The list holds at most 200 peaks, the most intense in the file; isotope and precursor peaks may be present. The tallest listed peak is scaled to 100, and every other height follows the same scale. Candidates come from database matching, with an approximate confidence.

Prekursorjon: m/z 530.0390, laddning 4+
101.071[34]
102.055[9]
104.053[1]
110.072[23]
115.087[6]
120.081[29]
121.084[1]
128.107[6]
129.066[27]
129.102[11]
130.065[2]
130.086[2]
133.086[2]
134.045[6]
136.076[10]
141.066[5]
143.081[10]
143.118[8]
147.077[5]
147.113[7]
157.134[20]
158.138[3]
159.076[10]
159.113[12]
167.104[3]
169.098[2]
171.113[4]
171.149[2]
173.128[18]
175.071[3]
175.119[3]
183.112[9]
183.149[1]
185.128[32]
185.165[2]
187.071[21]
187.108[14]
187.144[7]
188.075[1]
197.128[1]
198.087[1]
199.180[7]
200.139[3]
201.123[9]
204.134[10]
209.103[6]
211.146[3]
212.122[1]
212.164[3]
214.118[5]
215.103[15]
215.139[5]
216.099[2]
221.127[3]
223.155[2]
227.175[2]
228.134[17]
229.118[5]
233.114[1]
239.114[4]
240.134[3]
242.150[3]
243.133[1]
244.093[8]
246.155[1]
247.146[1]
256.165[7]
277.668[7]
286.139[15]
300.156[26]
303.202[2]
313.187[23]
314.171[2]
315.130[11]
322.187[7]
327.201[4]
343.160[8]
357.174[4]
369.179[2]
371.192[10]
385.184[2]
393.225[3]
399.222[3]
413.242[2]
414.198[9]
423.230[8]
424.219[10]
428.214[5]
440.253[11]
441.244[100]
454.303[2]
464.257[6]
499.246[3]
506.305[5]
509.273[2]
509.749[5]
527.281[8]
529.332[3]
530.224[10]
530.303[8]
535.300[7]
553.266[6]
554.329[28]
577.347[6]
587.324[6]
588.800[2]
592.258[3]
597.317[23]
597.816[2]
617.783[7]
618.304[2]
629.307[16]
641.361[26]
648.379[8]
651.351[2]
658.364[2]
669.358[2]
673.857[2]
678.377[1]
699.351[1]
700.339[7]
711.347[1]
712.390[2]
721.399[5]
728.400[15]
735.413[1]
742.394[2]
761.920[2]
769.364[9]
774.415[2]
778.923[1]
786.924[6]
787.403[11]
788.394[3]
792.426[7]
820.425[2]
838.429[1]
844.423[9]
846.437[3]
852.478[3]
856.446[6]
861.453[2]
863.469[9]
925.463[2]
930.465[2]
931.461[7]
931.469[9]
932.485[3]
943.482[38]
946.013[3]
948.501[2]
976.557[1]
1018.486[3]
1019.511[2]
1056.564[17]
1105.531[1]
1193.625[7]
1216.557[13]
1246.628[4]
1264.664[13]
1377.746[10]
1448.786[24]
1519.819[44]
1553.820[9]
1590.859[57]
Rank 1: GAVDALAAALAHISGASSIQQR(+10)
How sure: almost certain
Calculated mass: 2116.1264 Da
Backbone bonds with an ion: 18 of 21
Protein: Nucleolar RNA helicase 2 (LOC423693, A0A8V0ZTR5)
Species: Gallus gallus
Observed mass: 2116.127 Da
Order not shown by the fragments: G1-A2, G15-S17
Peak identities: 441.244 y3; 1590.859 y16; 1519.819 y15; 943.482 y9; 101.071 a2; 185.128 y1; 554.329 y4; 129.066 b2; 641.361 y5; 300.156 internal-DAL; 1448.786 y14; 313.187 y2; 597.317 y11++; 110.072 imm H; 187.071 internal-DA; 173.128 internal-IS-CO; 1056.564 y10; 228.134 b3; 215.103 internal-VD; 286.139 internal-AVD; 187.108 internal-VD-CO; 1264.664 y12; 371.192 internal-DALA; 159.076 internal-AS; 1377.746 y13; 424.219 y3-NH3; 143.081 internal-AA; 183.112 internal-IS-H2O; 201.123 internal-IS; 414.198 b5; 143.118 internal-AV-CO; 343.160 b4; 527.281 b6; 277.668 y4++; 1193.625 y11; 256.165 internal-ALA; 322.187 internal-LAH; 856.446 y8; 209.103 internal-AH; 786.924 y16-H2O++; 115.087 internal-AA-CO; 141.066 internal-AS-H2O; 214.118 internal-AAA; 147.077 internal-SS-CO; 357.174 internal-AVDA; 327.201 internal-ALAA; 171.113 internal-AV; 175.071 internal-SS; 221.127 y3++; 242.150 internal-IQ; 399.222 internal-VDAL; 852.478 y17++; 393.225 internal-ALAH; 200.139 a3; 216.099 internal-SGA; 597.816 y11++ 13C; 509.273 b6-H2O; 669.358 b8; 588.800 y11-NH3++; 651.351 b8-H2O; 188.075 internal-DA 13C; 198.087 internal-SGA-H2O

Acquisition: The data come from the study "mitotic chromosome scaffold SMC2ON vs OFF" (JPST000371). The sample is from Gallus gallus. Experimental condition: material: mitotic chromosome scaffold; silac mix: SMC2 on versus SMC2 off. The proteins were cleaved with trypsin. Measured on LTQ Orbitrap Velos.